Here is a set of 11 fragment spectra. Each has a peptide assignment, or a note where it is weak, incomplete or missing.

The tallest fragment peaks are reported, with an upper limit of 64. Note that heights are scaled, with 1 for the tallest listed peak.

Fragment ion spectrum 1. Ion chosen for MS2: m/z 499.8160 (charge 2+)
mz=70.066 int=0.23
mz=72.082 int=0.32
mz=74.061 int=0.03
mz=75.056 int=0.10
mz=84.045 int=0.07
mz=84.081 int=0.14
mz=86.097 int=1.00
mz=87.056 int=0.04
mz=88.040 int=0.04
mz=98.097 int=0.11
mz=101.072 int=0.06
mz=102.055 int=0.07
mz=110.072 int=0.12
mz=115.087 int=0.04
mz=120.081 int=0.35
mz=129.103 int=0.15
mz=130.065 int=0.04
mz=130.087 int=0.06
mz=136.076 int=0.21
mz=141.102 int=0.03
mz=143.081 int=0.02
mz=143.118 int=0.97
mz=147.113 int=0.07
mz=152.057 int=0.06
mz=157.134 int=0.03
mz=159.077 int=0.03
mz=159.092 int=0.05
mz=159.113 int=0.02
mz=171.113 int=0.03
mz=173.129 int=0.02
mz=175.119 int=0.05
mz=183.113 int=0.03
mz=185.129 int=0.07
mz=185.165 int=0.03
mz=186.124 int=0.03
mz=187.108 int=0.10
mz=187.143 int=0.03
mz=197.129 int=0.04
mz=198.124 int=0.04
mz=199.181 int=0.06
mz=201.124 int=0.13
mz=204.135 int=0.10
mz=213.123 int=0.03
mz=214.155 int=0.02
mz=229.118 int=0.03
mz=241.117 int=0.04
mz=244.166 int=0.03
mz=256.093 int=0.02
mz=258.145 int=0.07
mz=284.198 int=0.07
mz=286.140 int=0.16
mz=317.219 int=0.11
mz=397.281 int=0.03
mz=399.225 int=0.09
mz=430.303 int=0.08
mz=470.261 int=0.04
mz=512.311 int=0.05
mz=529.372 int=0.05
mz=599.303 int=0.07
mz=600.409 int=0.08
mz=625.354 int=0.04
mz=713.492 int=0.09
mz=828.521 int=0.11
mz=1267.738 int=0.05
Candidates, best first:
1. TSPLGIAVIK, 55%
Ion assignments:
immonium P 70.066
immonium V 72.082
a1 74.061
immonium K-NH3 84.081
immonium L/I 86.097
y1-H2O 129.103
y1-NH3 130.087
y1 147.113
a3 258.145
internal LGI 284.198
b3 286.140
internal IAVI 397.281
b4 399.225
y4 430.303
y6 600.409
y7 713.492

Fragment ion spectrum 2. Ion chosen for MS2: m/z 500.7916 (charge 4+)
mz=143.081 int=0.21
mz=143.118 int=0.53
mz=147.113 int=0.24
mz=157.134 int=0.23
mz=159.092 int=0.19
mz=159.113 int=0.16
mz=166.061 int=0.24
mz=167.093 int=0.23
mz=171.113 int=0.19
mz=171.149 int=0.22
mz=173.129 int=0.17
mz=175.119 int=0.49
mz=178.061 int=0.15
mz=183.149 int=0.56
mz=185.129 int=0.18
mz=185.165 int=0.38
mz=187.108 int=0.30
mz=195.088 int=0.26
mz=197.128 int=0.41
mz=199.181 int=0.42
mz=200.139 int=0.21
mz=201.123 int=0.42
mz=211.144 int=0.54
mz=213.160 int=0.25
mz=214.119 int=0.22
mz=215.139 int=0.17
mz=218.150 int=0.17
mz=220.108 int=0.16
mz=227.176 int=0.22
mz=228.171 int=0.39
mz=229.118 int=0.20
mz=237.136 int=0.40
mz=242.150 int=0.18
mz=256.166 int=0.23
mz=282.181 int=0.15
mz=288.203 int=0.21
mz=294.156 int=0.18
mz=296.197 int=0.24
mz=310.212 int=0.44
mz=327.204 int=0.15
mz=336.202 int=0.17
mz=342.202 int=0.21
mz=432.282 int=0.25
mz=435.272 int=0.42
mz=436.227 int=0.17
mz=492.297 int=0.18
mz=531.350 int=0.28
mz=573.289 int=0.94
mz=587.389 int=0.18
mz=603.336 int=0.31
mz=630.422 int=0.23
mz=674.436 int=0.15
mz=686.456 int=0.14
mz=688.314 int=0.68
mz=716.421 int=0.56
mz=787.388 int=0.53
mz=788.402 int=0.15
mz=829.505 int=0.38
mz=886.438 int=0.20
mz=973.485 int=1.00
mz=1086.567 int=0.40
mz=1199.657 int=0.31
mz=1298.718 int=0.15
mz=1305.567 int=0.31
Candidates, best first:
1. (cam)-VVVHPLVLLSVVDHFNR, 70%
Ion assignments:
y1 175.119
a2 228.171
b2 256.166
internal PLV 310.212
internal VVH 336.202
y3 436.227
b4 492.297
y4 573.289
y5 688.314
y6 787.388
y7 886.438
y8 973.485
y9 1086.567
y10 1199.657
y11 1298.718

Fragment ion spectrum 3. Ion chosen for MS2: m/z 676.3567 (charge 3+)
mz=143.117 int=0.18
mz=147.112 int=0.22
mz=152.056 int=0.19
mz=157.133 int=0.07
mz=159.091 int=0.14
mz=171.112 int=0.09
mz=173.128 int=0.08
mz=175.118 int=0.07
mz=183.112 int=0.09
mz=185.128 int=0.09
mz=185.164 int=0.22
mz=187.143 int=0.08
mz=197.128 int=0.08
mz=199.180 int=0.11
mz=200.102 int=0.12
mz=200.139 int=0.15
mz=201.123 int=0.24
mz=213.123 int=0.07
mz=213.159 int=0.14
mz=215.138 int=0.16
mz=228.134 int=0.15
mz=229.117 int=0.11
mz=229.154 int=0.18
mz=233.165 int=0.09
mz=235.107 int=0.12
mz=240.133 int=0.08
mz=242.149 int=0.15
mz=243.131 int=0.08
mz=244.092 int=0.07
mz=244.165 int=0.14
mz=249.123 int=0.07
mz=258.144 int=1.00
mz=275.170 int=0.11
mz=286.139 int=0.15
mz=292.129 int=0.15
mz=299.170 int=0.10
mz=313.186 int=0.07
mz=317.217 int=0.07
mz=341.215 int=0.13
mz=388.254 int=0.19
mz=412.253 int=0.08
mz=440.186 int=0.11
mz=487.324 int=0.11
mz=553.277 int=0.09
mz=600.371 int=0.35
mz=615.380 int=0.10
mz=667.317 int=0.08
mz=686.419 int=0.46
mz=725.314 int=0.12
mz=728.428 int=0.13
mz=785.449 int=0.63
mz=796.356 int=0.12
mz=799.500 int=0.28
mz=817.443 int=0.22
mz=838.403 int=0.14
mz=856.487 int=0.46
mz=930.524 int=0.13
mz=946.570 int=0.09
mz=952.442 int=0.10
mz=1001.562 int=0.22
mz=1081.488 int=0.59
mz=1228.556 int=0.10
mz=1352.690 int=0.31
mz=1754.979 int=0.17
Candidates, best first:
1. (cam)-DLSSHQLNEFLAQVLQK, 50%
2. DLSSH(cam)QLNEFLAQVLQK, 10%
3. D(cam)LSSHQLNEFLAQVLQK, 10%
These differ only in where the modification sits.
Ion assignments (best match):
y1 147.112
y4++ 244.165
a2 258.144
y2 275.170
b2 286.139
internal AQV 299.170
internal LAQ 313.186
internal QVL 341.215
y3 388.254
internal LAQV 412.253
internal SSHQ 440.186
y4 487.324
y5 615.380
y6 686.419
b6 725.314
y7 799.500
b7 838.403
y8 946.570
b8 952.442
b9 1081.488
b10 1228.556

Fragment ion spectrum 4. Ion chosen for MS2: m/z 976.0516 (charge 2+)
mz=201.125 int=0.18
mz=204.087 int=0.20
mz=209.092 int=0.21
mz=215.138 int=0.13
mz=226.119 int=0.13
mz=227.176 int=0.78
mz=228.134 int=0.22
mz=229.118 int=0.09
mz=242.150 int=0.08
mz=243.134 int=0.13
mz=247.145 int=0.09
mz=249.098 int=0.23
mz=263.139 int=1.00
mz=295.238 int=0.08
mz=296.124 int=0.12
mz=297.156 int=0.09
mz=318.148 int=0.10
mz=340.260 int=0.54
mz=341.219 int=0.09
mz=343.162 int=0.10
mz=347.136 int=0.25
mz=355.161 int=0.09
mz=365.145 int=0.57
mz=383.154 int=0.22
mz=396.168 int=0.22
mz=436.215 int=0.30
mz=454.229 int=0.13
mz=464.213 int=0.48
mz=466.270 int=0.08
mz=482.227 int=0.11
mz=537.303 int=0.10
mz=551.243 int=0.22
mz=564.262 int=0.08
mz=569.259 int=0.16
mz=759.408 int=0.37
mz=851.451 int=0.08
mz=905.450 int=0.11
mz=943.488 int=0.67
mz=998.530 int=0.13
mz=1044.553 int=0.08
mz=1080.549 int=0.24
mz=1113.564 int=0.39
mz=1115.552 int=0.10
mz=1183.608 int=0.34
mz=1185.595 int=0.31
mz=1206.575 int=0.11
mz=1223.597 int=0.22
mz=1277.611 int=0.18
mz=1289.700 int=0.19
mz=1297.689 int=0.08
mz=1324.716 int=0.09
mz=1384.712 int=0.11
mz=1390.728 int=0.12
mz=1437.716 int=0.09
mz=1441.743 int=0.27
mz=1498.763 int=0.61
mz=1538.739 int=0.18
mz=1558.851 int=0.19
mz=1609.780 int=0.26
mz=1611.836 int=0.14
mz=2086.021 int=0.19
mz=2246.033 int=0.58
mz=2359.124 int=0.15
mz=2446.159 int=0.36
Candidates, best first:
1. ILIIGGSIAN(deam)FTNVAATFK, 98%
Elemental formula: C91H147N21O26
Cleavages seen: 11 of 18
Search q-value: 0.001
Ion assignments:
b2 227.176
internal IGG 228.134
internal VAA 242.150
b3 340.260
internal IIGG 341.219
y4 466.270
y5 537.303
y8 851.451
y9 998.530
y10 1113.564
y12 1297.689
y13 1384.712
y14 1441.743
y15 1498.763
y16 1611.836

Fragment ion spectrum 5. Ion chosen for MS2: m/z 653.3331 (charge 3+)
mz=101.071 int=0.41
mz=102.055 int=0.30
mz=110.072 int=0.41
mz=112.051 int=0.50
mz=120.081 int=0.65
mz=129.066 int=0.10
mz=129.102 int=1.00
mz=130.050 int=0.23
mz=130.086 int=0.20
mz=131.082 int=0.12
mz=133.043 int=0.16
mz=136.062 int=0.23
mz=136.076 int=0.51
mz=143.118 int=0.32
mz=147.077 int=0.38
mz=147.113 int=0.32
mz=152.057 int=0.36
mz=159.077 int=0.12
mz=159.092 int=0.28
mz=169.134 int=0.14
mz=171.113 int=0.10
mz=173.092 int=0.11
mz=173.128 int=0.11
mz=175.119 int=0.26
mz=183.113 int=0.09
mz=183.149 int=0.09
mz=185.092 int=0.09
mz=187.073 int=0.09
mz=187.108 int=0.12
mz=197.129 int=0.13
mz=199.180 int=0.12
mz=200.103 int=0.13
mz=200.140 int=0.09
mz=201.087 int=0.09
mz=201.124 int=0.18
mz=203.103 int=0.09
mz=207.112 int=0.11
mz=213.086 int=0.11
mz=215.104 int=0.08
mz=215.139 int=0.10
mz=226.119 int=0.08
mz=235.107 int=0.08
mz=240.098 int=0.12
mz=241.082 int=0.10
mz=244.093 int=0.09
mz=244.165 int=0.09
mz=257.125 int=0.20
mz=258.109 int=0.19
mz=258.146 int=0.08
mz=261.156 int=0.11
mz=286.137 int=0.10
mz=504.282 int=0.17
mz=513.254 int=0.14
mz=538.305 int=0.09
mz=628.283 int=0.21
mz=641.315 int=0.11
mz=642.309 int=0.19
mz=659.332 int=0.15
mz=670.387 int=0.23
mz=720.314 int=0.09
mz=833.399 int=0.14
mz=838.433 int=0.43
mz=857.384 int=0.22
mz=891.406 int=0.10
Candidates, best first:
1. KDVLSPC(cam)SVLSEQGGSHR picked at isotope +2, 55%
Ion assignments:
immonium Q 101.071
immonium E 102.055
immonium H 110.072
immonium C(cam) 133.043
y1 175.119
b2-H2O 226.119
y5 513.254
y6 641.315
y8 857.384

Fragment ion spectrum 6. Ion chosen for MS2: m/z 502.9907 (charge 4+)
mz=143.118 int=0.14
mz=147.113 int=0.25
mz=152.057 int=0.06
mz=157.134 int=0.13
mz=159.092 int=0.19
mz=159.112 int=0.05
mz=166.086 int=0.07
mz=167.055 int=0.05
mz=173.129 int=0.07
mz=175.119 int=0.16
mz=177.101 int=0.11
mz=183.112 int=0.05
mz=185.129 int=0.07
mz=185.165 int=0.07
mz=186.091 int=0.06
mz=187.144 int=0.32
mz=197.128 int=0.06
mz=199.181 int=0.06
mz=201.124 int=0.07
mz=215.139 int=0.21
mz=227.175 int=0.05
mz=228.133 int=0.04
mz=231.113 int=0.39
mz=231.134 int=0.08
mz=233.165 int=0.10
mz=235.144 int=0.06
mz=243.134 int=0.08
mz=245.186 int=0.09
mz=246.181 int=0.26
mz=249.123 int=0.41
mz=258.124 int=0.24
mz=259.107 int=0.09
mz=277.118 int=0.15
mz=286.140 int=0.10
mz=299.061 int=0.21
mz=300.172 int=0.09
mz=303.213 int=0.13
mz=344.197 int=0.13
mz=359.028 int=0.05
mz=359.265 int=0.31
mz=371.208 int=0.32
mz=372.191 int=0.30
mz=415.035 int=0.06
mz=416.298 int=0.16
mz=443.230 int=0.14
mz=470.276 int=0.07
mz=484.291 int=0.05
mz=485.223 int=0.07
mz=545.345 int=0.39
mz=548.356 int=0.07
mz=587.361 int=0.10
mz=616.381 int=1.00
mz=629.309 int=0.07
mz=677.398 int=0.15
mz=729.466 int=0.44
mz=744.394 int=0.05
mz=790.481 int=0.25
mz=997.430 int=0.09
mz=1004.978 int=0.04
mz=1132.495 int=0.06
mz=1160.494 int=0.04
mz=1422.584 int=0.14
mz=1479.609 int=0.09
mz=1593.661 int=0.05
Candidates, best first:
1. ALEQFLQEYFDGNLKR with a calcium ion in place of two protons (+37.947 Da); the site is not settled, 40%
Ion assignments:
a2 157.134
y1 175.119
b2 185.129
y2 303.213
y3 416.298
y5 587.361
b8 997.430
prec++ 1004.978
a9 1132.495
b9 1160.494
b11 1422.584
b12 1479.609
b13 1593.661

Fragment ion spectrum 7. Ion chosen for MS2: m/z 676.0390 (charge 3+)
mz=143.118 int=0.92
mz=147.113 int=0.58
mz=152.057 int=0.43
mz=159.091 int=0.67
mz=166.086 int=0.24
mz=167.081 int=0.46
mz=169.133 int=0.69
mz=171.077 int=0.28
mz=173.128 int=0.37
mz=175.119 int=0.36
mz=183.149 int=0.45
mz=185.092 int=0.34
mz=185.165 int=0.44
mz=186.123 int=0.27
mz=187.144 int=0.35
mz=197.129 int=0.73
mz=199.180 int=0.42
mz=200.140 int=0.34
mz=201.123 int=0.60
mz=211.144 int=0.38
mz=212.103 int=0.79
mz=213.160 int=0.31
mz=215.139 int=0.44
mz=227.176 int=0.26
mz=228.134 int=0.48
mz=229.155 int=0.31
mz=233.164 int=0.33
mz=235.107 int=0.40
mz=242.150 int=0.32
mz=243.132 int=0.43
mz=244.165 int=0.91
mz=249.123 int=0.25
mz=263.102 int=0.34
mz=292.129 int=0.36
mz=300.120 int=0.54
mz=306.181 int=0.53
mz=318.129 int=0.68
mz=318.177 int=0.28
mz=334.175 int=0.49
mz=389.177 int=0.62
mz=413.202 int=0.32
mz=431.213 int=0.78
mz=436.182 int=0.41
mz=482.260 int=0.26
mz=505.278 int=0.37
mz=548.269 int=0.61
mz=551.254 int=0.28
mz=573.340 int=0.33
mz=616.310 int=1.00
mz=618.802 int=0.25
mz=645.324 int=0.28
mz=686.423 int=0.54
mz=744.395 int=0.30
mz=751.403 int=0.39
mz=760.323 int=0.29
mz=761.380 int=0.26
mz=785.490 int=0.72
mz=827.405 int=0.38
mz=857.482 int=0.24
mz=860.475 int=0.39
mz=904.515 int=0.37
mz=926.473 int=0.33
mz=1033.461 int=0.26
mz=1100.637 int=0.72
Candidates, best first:
1. (cam)-IGPYQPNVPVGIDYVIPK, 40%
Ion assignments:
a1 143.118
y1 147.113
a2 200.140
b2 228.134
y2 244.165
internal PVGID 482.260
b5 616.310
internal PVGIDY 645.324
b7 827.405
y8 904.515
b8 926.473
y10 1100.637

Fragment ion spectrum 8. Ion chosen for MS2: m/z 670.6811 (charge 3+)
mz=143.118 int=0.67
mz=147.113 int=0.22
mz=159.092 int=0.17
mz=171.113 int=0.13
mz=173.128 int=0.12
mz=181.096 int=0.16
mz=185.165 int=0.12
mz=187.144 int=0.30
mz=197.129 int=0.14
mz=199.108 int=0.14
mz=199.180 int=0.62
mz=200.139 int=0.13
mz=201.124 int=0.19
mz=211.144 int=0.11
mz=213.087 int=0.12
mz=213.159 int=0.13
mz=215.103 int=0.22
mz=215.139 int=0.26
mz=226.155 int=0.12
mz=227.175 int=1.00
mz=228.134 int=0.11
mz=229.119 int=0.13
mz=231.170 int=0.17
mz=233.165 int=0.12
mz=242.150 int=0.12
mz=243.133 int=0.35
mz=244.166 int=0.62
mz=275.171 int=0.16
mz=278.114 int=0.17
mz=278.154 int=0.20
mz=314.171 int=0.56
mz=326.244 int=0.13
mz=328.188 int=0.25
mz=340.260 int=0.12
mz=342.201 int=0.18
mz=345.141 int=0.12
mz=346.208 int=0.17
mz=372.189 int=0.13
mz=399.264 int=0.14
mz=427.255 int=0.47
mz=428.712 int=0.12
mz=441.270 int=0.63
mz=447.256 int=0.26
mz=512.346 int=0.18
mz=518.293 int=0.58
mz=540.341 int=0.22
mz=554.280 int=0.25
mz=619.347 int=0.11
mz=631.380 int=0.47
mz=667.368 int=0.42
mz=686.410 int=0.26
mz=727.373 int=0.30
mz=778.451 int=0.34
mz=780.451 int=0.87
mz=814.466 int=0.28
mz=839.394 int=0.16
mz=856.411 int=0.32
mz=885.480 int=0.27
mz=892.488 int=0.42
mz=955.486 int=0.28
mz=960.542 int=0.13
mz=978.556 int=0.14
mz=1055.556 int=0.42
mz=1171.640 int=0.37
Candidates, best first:
1. (cam)-AKDINQEVYNFLATAGAK, 35%
2. AKD(cam)INQEVYNFLATAGAK, 30%
3. AK(cam)DINQEVYNFLATAGAK, 10%
These differ only in where the modification sits.
Ion assignments (best match):
y1 147.113
y2-H2O 200.139
y2-NH3 201.124
y3 275.171
y4 346.208
b3 372.189
b7++ 428.712
y5 447.256
y6 518.293
y7 631.380
b6 727.373
y8 778.451
b7-NH3 839.394
b7 856.411
y9 892.488
b8 955.486
y10 1055.556

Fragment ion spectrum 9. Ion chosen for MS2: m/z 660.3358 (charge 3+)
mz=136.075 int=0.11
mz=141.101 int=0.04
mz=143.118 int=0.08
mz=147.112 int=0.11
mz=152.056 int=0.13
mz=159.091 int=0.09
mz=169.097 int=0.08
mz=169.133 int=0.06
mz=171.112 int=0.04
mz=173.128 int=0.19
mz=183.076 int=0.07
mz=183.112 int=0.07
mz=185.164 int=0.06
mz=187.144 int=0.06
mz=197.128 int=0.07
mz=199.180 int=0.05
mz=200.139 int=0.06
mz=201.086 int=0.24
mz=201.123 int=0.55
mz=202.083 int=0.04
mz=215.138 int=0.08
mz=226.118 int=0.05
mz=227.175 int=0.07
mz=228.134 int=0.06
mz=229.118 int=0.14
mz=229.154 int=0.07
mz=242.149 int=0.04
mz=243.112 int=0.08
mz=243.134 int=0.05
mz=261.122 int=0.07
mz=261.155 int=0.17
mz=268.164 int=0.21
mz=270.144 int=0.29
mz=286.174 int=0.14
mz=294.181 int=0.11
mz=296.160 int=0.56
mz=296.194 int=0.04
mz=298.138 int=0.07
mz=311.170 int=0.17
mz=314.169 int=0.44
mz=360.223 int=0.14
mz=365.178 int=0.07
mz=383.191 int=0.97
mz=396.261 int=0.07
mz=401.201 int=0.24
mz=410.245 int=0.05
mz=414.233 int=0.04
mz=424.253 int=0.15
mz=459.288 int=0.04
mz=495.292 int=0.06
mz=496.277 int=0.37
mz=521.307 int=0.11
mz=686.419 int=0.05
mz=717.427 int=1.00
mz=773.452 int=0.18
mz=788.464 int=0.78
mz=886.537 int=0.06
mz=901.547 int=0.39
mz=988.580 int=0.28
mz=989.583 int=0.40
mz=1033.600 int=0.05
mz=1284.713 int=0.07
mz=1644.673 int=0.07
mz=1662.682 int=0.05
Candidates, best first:
1. DLSVDESEAFLSNLVVNK, 90%
Elemental formula: C86H139N21O32
Cleavages seen: 9 of 17
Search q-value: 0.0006
Ion assignments:
y1 147.112
a2 201.123
b2 229.118
y2 261.155
b3-H2O 298.138
y3 360.223
y4 459.288
y6 686.419
y7 773.452
y8 886.537
y9 1033.600

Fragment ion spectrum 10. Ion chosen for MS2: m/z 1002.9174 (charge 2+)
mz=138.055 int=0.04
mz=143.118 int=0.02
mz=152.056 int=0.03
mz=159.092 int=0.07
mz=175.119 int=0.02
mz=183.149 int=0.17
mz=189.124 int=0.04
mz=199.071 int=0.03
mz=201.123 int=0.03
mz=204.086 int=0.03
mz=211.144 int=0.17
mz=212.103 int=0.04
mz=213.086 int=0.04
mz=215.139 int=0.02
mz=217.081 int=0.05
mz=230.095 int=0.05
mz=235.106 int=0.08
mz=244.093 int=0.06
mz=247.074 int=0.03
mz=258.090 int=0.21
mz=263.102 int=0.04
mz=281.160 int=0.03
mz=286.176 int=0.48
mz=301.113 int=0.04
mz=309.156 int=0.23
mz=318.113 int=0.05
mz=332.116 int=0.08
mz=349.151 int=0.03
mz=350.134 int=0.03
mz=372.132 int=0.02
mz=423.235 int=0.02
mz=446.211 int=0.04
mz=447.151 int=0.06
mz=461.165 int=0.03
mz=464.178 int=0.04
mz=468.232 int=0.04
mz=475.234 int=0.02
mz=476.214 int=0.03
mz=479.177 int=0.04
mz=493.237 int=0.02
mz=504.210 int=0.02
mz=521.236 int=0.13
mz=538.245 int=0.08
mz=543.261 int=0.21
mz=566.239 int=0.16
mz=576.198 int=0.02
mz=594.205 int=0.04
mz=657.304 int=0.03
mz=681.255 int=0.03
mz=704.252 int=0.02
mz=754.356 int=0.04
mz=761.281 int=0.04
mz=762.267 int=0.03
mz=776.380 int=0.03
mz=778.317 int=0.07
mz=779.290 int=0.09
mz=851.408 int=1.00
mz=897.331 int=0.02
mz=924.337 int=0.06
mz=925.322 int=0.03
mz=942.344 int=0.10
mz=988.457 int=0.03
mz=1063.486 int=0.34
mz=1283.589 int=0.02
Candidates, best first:
1. DFSEDQGYPDPPNPC(cam)PLG, 99%
Elemental formula: C87H121N21O32S
Cleavages seen: 14 of 17
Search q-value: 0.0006
Ion assignments:
internal PL-CO 183.149
y2 189.124
internal SE-H2O 199.071
internal PL 211.144
internal PN 212.103
internal PD 213.086
internal SE 217.081
internal PC(cam)-CO 230.095
a2 235.106
internal DQ 244.093
internal PC(cam) 258.090
b2 263.102
y3 286.176
internal DQG 301.113
internal PPN 309.156
internal QGY 349.151
b3 350.134
internal NPC(cam) 372.132
y4 446.211
b4-H2O 461.165
internal DQGY 464.178
internal PC(cam)PL 468.232
b4 479.177
internal PDPPN 521.236
y5 543.261
internal PPNPC(cam) 566.239
b5-H2O 576.198
b5 594.205
y6 657.304
b6-H2O 704.252
y7 754.356
b7-H2O 761.281
b7-NH3 762.267
b7 779.290
y8 851.408
b8-H2O 924.337
b8-NH3 925.322
b8 942.344
y10 1063.486
y12 1283.589

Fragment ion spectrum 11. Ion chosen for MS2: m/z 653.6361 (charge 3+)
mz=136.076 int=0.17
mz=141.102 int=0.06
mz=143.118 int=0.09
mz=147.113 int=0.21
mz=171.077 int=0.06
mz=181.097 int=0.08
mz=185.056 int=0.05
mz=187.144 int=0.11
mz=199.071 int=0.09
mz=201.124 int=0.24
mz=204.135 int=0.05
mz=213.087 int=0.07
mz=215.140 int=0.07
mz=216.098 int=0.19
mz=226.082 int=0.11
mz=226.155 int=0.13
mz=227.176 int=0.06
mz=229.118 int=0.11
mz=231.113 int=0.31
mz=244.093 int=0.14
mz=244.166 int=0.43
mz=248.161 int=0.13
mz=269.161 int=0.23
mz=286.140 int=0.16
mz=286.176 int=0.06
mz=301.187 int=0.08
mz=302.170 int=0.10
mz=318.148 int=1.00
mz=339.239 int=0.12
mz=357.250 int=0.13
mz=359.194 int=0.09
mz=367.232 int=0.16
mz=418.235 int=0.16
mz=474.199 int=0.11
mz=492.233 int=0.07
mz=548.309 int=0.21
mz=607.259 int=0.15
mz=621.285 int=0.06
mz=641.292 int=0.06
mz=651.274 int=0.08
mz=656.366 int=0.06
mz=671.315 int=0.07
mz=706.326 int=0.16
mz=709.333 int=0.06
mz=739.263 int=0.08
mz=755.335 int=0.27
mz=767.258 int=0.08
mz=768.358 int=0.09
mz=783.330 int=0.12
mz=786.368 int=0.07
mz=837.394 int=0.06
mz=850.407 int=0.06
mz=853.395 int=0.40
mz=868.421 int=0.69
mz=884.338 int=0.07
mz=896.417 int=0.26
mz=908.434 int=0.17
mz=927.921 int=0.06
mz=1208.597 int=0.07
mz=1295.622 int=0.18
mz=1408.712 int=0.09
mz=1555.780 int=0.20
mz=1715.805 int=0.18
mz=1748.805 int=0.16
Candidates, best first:
1. NEC(cam)FLSH(cam)KDDSPDLPK, 30%
2. NEC(cam)FLSHK(cam)DDSPDLPK, 15%
3. NEC(cam)FLSHKD(cam)DSPDLPK, 15%
4. NEC(cam)FLSHKDD(cam)SPDLPK, 15%
These differ only in where the modification sits.
Ion assignments (best match):
y1 147.113
a2 216.098
b2-H2O 226.082
y2-H2O 226.155
b2 244.093
y2 244.166
y3-H2O 339.239
y3 357.250
y6 656.366
y10 1208.597
y11 1295.622
y12 1408.712
y13 1555.780
y14 1715.805

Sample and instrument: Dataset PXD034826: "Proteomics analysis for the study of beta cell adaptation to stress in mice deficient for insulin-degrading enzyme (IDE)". The sample was prepared from Mus musculus. The study asks how deficiency of insulin-degrading enzyme (IDE) affects protein homeostasis and the unfolded protein response in pancreatic beta cells. Islets from three IDE knockout and three wild-type non-obese diabetic (NOD) mice were compared by label-free proteomics, each sample injected three times. Islets (~100 per mouse) lysed in RIPA, ethanol-precipitated, reduced/alkylated (TCEP/CAA), trypsin digested; nanoLC on 50 cm C18 column, 180 min gradient, Q Exactive Plus, top-10 data-dependent HCD, triplicate injections. The peptides result from digestion with trypsin. The peak lists were processed by MaxQuant, which moves fragments of known charge to their 1+ m/z.